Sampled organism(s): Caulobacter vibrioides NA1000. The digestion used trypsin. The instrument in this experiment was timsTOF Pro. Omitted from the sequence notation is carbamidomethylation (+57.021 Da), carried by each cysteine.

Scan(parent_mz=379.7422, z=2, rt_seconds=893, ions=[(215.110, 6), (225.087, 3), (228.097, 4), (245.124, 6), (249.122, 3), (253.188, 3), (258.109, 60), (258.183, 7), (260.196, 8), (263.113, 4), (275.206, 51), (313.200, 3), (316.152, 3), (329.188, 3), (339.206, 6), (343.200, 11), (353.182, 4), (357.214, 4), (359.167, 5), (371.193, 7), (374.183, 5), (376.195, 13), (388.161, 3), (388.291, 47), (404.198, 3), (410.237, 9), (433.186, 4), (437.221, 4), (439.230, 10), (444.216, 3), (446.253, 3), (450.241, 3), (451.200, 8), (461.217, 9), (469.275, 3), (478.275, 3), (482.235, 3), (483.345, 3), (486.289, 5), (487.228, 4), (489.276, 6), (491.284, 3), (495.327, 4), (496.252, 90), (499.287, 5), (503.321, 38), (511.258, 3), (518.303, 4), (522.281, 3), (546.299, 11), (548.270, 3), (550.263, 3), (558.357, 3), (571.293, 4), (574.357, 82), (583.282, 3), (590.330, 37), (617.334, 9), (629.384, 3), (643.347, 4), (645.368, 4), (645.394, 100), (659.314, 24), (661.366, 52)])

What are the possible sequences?
LAADLKK (high, 95%)

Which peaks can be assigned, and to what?
275.206,y2
388.291,y3
503.321,y4
574.357,y5
645.394,y6
371.193,b4
258.183,y2-NH3
486.289,y4-NH3
353.182,b4-H2O
343.200,a4
258.109,internal-AAD
357.214,internal-DLK

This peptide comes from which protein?
Alkaline phosphatase (CCNA_02545, A0A0H3CCE1), residues 199 to 205.

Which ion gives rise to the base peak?
m/z: 645.394 | Ion: y6 | Description: the last 6 residues (AADLKK), charge 1+

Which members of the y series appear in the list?
y2, y3, y4, y5 and y6.

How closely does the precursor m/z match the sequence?
By calculation the m/z is 379.7422, which means an error of +0.1 ppm.